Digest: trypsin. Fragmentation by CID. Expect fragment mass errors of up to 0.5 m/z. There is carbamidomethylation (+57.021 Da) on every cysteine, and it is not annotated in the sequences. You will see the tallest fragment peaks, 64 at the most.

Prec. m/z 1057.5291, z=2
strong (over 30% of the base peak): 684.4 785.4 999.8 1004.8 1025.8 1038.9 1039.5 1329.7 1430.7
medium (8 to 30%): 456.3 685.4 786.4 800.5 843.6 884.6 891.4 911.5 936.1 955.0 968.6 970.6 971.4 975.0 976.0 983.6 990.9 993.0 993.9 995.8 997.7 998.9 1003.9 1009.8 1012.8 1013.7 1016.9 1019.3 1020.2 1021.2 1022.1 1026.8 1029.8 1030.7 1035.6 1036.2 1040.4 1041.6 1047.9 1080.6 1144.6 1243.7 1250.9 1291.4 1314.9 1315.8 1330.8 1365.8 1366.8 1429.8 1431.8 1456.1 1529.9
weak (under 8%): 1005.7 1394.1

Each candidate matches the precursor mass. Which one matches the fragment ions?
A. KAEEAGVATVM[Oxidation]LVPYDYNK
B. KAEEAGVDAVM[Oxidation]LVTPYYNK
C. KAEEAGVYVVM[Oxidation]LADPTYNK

Selected: B, KAEEAGVDAVM[Oxidation]LVTPYYNK.

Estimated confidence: almost certain, 99%
Fragment annotation: 684.4 y5 | 785.4 y6 +T | 997.7 y8 +LV | 1144.6 y9 +M[Oxidation] | 1243.7 y10 +V | 1314.9 y11 +A | 1429.8 y12 +D | 685.4 b7 | 800.5 b8 +D | 970.6 b10 +AV | 1329.7 b13 +M[Oxidation]LV | 1430.7 b14 +T | 884.6 y7 or y16-H2O++ | 786.4 y6 M+1 | 971.4 b10 M+1 | 1315.8 y11 M+1 | 1330.8 b13 M+1 | 1431.8 b14 M+1